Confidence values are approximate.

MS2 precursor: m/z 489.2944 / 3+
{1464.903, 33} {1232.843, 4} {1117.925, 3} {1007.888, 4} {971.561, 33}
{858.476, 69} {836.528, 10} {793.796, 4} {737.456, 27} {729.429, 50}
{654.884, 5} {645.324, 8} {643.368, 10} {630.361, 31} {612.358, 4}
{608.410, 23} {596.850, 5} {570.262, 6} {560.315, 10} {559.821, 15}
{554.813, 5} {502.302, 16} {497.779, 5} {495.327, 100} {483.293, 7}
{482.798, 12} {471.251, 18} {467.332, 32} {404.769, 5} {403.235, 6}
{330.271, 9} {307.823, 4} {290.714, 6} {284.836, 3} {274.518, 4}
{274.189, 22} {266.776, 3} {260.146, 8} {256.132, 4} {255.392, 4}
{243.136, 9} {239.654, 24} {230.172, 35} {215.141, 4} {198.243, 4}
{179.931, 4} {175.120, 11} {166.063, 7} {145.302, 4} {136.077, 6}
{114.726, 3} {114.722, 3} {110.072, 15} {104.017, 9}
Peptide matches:
1. K[+229.1629]HLEVQVEVR (98%)
Modified residues: a TMT 6/10/11-plex tag on K1; Explained intensity: 73%; Source protein: Band 4.1-like protein 2 (Epb41l2, O70318); Neutral mass: 1464.861 Da; Order not fixed by the main ion series: none
Fragment assignments: 110.072 [H immonium]; 175.120 [y1]; 215.141 [internal LE-CO]; 230.172 [whole tag]; 239.654 [b2-NH3++]; 243.136 [internal LE]; 274.189 [y2]; 330.271 [a1]; 403.235 [y3]; 467.332 [a2]; 482.798 [b6++]; 483.293 [precursor-H2O+++]; 495.327 [b2]; 502.302 [y4]; 554.813 [y9++]; 596.850 [b8++]; 608.410 [b3]; 630.361 [y5]; 729.429 [y6]; 737.456 [b4]; 836.528 [b5]; 858.476 [y7]; 971.561 [y8]

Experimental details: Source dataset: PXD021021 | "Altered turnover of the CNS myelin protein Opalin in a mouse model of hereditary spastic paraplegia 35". Sample from Mus musculus. Conditions of this sample: material: brain myelin; mixed conditions: wild type and FA2H knockout at 6, 13 and 17 months. The enzyme used for digestion was trypsin. Instrument of acquisition: LTQ Orbitrap Velos. Peaks come from MaxQuant's processed lists, in which most multiply charged fragments are given as 1+.